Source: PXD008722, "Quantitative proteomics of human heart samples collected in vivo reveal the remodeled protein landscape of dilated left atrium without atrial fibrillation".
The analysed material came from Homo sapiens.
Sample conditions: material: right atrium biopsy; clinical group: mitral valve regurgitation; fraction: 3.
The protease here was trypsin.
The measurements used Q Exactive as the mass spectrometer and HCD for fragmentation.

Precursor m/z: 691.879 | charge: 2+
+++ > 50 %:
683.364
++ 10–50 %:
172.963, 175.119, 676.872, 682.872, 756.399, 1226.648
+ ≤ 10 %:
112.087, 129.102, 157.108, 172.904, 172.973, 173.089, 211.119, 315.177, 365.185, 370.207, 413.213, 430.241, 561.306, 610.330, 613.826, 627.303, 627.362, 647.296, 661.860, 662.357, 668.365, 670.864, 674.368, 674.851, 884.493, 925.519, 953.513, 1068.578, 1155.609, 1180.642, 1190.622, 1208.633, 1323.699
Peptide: RASPSKPASAPASR [99%]
Mods: none | Theoretical neutral mass: 1381.7426 Da | Matched intensity: 74% | Protein match: Microtubule-associated protein 4 (MAP4, P27816)
Peak annotations: 175.119 is y1+ +R, 430.241 is y4+ +PAS, 756.399 is y8+, 884.493 is y9+ +K, 1068.578 is y11+ +PS, 1155.609 is y12+ +S, 1226.648 is y13+ +A, 613.826 is y13++, 315.177 is b3+ +RAS, 627.362 is b6+ +PSK, 953.513 is b10+, 561.306 is b12++ +PA, 1208.633 is b13+ +S, 157.108 is y1-H2O+, 413.213 is y4-NH3+, 211.119 is b2-NH3+, 610.330 is b6-NH3+, 1190.622 is b13-H2O+, 925.519 is a10+, 1180.642 is a13+, 682.872 is parent-H2O++, 683.364 is parent-NH3++, 112.087 is imm(R-NH3)